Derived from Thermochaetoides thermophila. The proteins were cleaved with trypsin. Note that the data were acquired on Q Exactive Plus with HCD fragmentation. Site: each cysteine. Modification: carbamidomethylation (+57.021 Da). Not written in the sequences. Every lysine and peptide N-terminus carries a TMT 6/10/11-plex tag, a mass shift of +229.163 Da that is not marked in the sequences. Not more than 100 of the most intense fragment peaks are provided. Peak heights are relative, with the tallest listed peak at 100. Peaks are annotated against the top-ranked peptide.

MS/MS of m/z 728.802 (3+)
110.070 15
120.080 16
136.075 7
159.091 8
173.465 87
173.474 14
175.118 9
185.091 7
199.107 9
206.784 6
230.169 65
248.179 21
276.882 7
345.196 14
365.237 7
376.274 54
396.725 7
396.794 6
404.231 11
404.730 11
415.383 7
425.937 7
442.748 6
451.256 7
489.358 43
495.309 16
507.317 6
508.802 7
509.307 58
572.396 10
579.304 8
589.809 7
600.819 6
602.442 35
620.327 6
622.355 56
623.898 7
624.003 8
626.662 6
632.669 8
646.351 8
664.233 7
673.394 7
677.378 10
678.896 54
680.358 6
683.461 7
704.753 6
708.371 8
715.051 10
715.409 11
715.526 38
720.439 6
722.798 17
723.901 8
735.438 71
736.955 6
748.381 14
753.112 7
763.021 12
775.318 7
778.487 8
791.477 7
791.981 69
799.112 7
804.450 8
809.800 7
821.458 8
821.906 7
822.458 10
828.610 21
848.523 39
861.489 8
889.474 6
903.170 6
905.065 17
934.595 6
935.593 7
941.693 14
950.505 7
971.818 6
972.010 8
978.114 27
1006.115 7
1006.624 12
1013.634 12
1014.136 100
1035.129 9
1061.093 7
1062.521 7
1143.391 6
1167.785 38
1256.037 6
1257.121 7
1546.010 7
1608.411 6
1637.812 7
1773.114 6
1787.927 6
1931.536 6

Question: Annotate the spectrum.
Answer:
* 735.44 = b9^2+
* 791.98 = b10^2+
* 230.17 = whole tag
* 509.31 = b5^2+
* 622.36 = b7^2+
* 678.90 = b8^2+
* 376.27 = y1
* 489.36 = y2
* 848.52 = b11^2+
* 1167.79 = y8
* 715.53 = y4
* 602.44 = y3
* 828.61 = y5
* 722.80 = precursor-H2O^3+
* 905.07 = b12^2+
* 941.69 = y6
* 763.02 = y9^2+
* 404.23 = b2
* 934.60 = y12^2+

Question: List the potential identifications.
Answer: SSQQKPELLLLLK 0.99